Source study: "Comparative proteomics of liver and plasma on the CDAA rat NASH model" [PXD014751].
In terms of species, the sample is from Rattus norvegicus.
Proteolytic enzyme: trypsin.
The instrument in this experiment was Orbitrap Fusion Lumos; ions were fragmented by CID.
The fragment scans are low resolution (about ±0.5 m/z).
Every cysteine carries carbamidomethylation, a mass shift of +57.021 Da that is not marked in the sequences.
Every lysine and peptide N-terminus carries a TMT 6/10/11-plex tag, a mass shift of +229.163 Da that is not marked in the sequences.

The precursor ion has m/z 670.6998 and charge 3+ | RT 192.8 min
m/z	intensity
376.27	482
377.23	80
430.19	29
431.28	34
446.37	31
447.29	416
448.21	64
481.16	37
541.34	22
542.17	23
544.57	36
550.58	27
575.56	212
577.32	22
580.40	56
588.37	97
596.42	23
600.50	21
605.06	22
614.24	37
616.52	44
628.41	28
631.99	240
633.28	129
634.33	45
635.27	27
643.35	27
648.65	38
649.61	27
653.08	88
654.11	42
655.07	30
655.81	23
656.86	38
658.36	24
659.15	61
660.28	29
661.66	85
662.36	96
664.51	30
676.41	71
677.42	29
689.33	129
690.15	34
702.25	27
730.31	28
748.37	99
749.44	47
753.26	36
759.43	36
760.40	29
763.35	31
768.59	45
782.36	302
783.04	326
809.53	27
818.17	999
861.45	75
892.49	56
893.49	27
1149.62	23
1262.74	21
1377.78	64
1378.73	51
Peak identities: 818.17: b12++ | 376.27: y1 | 447.29: y2 | 782.36: b11++ | 631.99: b9++ | 575.56: b8++ | 633.28: y3 | 689.33: b10++ | 748.37: y4 | 377.23: y1 M+1 | 861.45: y5 | 676.41: b4 | 1377.78: b10 | 448.21: y2 M+1 | 892.49: b6 | 1378.73: b10 M+1 | 749.44: y4 M+1 | 634.33: y3 M+1 | 431.28: y5++ | 763.35: b5 | 677.42: b4 M+1 | 893.49: b6 M+1 | 658.36: b4-H2O | 1149.62: b8 | 577.32: b3 | 1262.74: b9
Putative peptide: TVFVSEQELDWAK (99%)
PTMs: only the fixed ones
Formula: C87[13C]8H146N18[15N]2O27
Monoisotopic mass: 2009.0875 Da
Precursor mass error: -5.0 ppm
Bonds covered: 9 of 12
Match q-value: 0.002
Measured neutral mass: 2009.078 Da
Order not shown by the fragments: T1-F3, Q7-E8